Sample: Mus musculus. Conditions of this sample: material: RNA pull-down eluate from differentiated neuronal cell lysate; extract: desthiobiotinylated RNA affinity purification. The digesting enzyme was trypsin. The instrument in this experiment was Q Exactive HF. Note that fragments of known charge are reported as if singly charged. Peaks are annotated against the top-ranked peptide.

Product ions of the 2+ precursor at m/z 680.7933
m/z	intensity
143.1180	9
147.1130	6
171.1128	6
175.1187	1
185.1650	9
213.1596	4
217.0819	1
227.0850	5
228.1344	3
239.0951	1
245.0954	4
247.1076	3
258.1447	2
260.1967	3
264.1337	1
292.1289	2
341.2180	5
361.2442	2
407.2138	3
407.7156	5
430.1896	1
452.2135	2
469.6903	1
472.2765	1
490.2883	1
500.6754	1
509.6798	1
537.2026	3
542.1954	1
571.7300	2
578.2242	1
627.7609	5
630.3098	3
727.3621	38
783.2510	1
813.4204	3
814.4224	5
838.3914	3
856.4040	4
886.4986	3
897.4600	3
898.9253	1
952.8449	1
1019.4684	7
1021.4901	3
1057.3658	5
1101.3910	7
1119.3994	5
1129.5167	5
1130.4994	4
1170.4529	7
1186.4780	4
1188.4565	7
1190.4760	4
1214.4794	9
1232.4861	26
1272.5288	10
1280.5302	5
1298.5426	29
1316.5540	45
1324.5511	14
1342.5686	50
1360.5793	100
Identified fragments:
ion	m/z
y1	147.11
y2	260.20
y3	361.24
y4	490.29
y10	1190.48
b2	171.11
b3	258.14
b10	1101.39
b11	1214.48
y4-H2O	472.28
a2	143.12
a11	1186.48
precursor	1360.58
Call: GLSEDTTEETLK plus a calcium ion in place of two protons (+37.947 Da), site not determined - tentative, 40%
Precursor neutral mass: 1359.572 Da